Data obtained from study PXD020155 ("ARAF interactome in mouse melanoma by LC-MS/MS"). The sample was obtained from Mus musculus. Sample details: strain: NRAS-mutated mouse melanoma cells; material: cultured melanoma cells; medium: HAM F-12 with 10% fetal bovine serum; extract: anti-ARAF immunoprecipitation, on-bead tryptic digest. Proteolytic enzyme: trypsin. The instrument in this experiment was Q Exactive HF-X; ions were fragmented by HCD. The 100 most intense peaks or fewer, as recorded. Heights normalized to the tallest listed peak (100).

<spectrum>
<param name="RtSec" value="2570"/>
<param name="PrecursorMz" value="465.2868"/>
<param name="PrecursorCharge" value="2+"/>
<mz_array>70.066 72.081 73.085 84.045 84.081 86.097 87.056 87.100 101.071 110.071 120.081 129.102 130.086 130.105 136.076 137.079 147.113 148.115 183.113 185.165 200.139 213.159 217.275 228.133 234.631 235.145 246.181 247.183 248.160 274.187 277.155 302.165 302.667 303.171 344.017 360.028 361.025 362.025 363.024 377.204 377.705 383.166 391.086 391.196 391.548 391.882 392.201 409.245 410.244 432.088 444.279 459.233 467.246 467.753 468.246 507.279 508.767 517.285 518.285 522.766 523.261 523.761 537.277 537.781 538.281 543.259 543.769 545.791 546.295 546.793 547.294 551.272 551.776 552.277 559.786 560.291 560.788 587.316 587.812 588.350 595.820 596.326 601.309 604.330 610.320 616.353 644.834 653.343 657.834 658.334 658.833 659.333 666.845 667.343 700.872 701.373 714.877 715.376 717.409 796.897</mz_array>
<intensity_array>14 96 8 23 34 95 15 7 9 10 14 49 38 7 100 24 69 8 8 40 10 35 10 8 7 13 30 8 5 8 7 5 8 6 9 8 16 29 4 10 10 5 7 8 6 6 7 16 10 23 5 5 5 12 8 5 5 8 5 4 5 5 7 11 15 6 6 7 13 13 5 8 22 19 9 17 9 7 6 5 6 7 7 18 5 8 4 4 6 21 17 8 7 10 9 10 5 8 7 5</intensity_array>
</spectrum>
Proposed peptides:
1. LVIPSATTK: 0.98
Mods: none
Elemental formula: C42H76N10O13
Monoisotopic mass: 928.5593 Da
Error: -0.3 ppm
Matched intensity: 38%
Backbone bonds with an ion: 5 of 8
Stretches of unproven order: L1-V2, S5-T7
Matched peaks:
72.081 → immonium V
86.097 → immonium L/I
147.113 → y1
129.102 → y1-H2O
185.165 → a2
130.086 → y1-NH3
213.159 → b2
84.081 → immonium K-NH3
604.330 → y6
70.066 → immonium P
148.115 → y1 13C
73.085 → immonium V 13C
302.667 → y6(2+)
130.105 → y1-H2O 13C
717.409 → y7
87.100 → immonium L/I 13C
507.279 → y5
248.160 → y2